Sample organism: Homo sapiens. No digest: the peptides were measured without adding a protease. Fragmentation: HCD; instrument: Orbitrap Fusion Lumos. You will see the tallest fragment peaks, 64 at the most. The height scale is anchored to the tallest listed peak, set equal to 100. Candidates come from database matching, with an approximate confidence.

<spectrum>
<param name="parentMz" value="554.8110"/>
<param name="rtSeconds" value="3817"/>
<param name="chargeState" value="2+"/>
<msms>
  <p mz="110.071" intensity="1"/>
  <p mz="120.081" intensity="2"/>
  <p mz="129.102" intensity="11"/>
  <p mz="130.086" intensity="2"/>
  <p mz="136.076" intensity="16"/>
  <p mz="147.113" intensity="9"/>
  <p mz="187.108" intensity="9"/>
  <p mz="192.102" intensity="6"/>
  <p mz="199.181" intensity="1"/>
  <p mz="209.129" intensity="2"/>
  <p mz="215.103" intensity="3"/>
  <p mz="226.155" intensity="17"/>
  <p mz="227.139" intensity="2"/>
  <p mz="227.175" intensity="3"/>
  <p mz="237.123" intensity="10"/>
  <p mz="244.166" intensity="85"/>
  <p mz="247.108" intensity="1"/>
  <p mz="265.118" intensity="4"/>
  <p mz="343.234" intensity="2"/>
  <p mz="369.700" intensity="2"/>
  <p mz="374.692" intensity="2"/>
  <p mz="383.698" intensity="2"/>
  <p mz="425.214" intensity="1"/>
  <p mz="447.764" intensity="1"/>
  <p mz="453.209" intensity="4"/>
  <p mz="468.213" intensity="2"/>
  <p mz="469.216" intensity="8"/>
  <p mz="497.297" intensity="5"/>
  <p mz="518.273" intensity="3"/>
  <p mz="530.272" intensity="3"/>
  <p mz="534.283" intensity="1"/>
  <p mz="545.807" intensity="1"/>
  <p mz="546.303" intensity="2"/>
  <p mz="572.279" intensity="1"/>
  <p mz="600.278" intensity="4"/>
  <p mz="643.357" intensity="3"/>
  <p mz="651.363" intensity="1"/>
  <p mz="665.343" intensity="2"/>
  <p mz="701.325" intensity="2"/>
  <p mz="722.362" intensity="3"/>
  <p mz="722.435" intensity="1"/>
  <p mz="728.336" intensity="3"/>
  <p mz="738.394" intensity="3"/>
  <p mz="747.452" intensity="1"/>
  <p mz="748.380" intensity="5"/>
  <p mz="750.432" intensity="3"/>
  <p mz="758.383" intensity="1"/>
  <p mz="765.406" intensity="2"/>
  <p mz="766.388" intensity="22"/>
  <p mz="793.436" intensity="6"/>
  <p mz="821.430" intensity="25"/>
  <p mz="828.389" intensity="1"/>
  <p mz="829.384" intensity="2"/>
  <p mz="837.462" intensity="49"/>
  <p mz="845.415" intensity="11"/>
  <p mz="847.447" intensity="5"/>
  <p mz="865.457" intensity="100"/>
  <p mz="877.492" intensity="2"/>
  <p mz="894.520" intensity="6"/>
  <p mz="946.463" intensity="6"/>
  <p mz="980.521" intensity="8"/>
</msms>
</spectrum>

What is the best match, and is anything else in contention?
DVFRFTVPK, 0.99

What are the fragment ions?
immonium F	120.081
y1-H2O	129.102
y1-NH3	130.086
y1	147.113
a2	187.108
b2	215.103
y2-H2O	226.155
y2-NH3	227.139
y2	244.166
y3	343.234
b6-H2O++	374.692
b6++	383.698
y7++	447.764
y8++	497.297
b4	518.273
prec-H2O++	545.807
prec-NH3++	546.303
b5	665.343
a6	738.394
y6	747.452
b6-H2O	748.380
b6	766.388
a7	837.462
b7-H2O	847.447
b7	865.457
y7-NH3	877.492
y7	894.520
Likely co-fragmented peptide: YTSDLHFQV [z=2] - b2 265.118, y4 530.272, y5 643.357, y6 758.383, y7 845.415, y8 946.463